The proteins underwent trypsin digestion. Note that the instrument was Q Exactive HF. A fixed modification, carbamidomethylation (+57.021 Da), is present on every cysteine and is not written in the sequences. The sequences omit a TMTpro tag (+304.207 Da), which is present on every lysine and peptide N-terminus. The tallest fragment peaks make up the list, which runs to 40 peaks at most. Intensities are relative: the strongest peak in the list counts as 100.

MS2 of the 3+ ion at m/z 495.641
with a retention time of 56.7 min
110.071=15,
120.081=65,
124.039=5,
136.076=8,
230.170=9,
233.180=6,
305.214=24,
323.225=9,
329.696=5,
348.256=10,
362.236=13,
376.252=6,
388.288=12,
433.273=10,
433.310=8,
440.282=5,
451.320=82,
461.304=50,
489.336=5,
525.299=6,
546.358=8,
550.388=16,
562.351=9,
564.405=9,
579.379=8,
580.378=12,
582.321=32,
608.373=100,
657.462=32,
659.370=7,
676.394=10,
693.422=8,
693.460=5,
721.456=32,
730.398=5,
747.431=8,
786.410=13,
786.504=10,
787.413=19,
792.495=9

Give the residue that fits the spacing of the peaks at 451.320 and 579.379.
The gap is 128.059, which matches glutamine (Q), residue mass 128.059.

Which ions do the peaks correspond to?
120.081: imm. F; 305.214: whole tag; 362.236: b1; 433.310: a2; 451.320: y1; 461.304: b2; 579.379: y2; 580.378: a3; 608.373: b3; 676.394: y3-NH3; 693.422: y3; 693.460: a4; 721.456: b4; 747.431: y4-NH3; 792.495: b5

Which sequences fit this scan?
GVFLANQK - 0.99

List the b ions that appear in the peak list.
b1, b2, b3, b4 and b5.

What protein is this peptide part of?
Sortilin-related VPS10 domain containing receptor 2 (Sorcs2, D3ZW09), residues 458 to 465.